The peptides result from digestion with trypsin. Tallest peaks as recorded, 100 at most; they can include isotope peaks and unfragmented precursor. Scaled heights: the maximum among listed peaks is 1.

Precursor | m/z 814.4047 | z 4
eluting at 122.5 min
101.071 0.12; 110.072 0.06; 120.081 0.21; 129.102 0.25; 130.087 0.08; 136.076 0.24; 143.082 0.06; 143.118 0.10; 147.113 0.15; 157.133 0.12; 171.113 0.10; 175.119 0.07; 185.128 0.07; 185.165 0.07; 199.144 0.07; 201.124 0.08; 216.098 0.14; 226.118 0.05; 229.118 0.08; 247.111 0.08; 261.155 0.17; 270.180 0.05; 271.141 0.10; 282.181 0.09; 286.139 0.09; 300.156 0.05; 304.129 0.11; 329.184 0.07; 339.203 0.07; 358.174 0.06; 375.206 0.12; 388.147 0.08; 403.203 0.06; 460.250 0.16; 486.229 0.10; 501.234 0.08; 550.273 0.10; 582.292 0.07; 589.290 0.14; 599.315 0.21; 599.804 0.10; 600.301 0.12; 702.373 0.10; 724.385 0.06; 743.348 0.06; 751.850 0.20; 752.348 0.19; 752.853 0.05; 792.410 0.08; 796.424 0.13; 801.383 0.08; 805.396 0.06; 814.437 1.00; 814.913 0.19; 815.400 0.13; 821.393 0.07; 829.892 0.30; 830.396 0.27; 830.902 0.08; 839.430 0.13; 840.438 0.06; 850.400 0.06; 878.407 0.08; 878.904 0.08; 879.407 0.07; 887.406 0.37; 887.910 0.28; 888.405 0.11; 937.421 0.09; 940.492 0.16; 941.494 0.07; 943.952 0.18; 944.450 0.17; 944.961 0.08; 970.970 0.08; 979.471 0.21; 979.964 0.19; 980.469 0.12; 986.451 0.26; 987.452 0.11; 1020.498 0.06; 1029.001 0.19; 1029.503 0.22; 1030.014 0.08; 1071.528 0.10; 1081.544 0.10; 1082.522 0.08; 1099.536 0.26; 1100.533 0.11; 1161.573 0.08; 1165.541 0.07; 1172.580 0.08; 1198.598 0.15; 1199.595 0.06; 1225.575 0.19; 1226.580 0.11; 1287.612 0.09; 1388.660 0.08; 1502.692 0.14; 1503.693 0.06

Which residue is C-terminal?
It is lysine (K).

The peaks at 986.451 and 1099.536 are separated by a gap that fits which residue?
They sit 113.085 apart, and that matches leucine or isoleucine (L/I) (residue mass 113.084).

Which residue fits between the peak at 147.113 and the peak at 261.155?
Spacing 114.042 -> asparagine (N), residue mass 114.043.

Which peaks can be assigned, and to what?
* 147.113 = y1
* 261.155 = y2
* 460.250 = y4
* 589.290 = y5
* 702.373 = y6
* 839.430 = y7
* 940.492 = y8
* 1071.528 = y9
* 1172.580 = y10
* 1287.612 = y11
* 1388.660 = y12
* 1502.692 = y13
* 751.850 = y13++
* 801.383 = y14++
* 829.892 = y15++
* 887.406 = y16++
* 943.952 = y17++
* 979.471 = y18++
* 1029.001 = y19++
* 143.082 = b2
* 271.141 = b3
* 358.174 = b4
* 486.229 = b5
* 599.315 = b6
* 986.451 = b10
* 1099.536 = b11
* 1198.598 = b12
* 129.102 = y1-H2O
* 130.087 = y1-NH3
* 743.348 = y13-NH3++
* 821.393 = y15-NH3++
* 878.407 = y16-H2O++
* 970.970 = y18-NH3++
* 1020.498 = y19-NH3++
* 582.292 = b6-NH3
* 1081.544 = b11-H2O
* 1082.522 = b11-NH3
* 143.118 = internal VA-CO
* 157.133 = internal AI-CO
* 171.113 = internal VA
* 185.128 = internal AI
* 199.144 = internal VV
* 201.124 = internal LS
* 216.098 = internal QS
* 229.118 = internal DL
* 270.180 = internal VVA
* 286.139 = internal GDL
* 300.156 = internal AID
* 329.184 = internal SQL
* 388.147 = internal SQGD
* 101.071 = immonium Q
* 110.072 = immonium H
* 752.348 = y13++ isotope
* 752.853 = y13++ 2nd isotope
* 830.396 = y15++ isotope
* 830.902 = y15++ 2nd isotope
* 840.438 = y7 isotope
* 878.904 = y16-H2O++ isotope
* 879.407 = y16-H2O++ 2nd isotope
* 887.910 = y16++ isotope
* 888.405 = y16++ 2nd isotope
* 941.494 = y8 isotope
* 944.450 = y17++ isotope
* 987.452 = b10 isotope
* 1029.503 = y19++ isotope
* 1030.014 = y19++ 2nd isotope
* 1100.533 = b11 isotope
* 1199.595 = b12 isotope
* 1503.693 = y13 isotope

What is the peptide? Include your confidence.
AAQSQLSQGDLVVAIDGVNTDTMTHLEAQNK
Confidence in the match: 99%

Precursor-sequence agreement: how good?
By calculation the m/z is 814.4044, which means an error of +0.4 ppm.